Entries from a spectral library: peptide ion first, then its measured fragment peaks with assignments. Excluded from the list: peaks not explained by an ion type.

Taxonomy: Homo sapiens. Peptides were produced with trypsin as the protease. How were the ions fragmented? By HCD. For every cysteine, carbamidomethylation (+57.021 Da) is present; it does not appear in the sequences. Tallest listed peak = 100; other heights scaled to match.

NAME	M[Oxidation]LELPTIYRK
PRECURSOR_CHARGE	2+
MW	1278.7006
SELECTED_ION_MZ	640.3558
|m/e|Rel. Int. (%)|ion|
|---|---|---|
|197.128|8|b2-CH4SO|
|233.131|33|a2|
|261.126|45|b2|
|303.212|2|y2|
|326.170|10|b3-CH4SO|
|372.156|4|b3-H2O|
|389.232|5|y6²⁺|
|390.168|52|b3|
|439.254|6|b4-CH4SO|
|445.775|2|y7²⁺|
|466.275|6|y3|
|475.259|2|a4|
|485.240|1|b4-H2O|
|503.252|7|b4|
|579.359|2|y4|
|608.355|11|prec-CH4SO²⁺|
|631.351|4|prec-H2O²⁺|
|680.410|4|y5|
|759.451|2|y6-H2O|
|760.436|5|y6-NH3|
|777.458|100|y6|
|890.542|37|y7|
|1001.570|4|y8-H2O|
|1019.585|35|y8|
|1132.667|3|y9|
Conf.: almost certain